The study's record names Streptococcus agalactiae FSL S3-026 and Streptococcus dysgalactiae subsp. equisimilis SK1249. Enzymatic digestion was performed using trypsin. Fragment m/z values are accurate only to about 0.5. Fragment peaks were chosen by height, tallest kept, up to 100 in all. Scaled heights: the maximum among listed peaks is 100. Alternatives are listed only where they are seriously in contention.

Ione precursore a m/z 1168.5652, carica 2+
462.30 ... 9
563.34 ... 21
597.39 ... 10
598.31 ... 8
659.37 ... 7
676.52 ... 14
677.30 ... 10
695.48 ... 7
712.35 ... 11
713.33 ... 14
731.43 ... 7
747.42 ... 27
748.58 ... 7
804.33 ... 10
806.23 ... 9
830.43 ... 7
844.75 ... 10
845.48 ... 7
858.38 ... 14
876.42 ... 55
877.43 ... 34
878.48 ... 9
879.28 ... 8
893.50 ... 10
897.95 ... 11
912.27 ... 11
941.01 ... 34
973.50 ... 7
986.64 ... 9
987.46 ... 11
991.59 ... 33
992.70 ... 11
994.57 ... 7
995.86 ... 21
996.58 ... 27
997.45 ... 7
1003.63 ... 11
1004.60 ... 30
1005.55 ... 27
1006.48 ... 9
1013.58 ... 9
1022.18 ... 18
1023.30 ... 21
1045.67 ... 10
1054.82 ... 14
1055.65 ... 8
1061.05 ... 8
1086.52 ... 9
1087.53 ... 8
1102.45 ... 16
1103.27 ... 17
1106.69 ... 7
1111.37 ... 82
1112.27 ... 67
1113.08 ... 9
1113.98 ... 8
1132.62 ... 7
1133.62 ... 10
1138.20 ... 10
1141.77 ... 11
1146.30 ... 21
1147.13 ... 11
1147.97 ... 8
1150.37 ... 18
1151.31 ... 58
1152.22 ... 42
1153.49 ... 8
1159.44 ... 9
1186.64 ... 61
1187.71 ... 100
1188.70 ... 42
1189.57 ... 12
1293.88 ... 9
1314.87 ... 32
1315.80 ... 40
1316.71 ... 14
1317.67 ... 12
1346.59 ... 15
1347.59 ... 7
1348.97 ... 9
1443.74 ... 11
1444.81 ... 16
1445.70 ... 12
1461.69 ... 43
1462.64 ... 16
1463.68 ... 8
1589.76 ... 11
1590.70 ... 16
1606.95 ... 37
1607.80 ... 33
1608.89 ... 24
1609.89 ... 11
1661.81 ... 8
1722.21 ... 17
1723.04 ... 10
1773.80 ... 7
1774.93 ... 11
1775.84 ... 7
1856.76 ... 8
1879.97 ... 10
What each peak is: y4 = 462.30, y5 = 563.34, y6-NH3 = 659.37, y6 = 676.52, b7-H2O = 712.35, b7-NH3 = 713.33, y7 = 747.42, y7+i = 748.58, y8 = 876.42, y8+i = 877.43, b8 = 893.50, y16^2 = 912.27, y9-NH3 = 973.50, a9 = 994.57, y20^2 = 1111.37, b10-H2O = 1132.62, p-H2O^2 = 1159.44, y11 = 1186.64, y12 = 1314.87, b12 = 1346.59, b12+i = 1347.59, y13 = 1443.74, b14 = 1589.76, y14 = 1606.95, y14+i = 1607.80, b16 = 1773.80, b17-H2O = 1856.76, y17 = 1879.97
ID: DNVQGTDYEKPVNEAITSVEK [very high, 99%]
Formula: C99H158N26O39 | Calculated mass: 2335.1179 Da | Bonds covered: 13 of 20 | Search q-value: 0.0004 | Precursor neutral mass: 2335.116 Da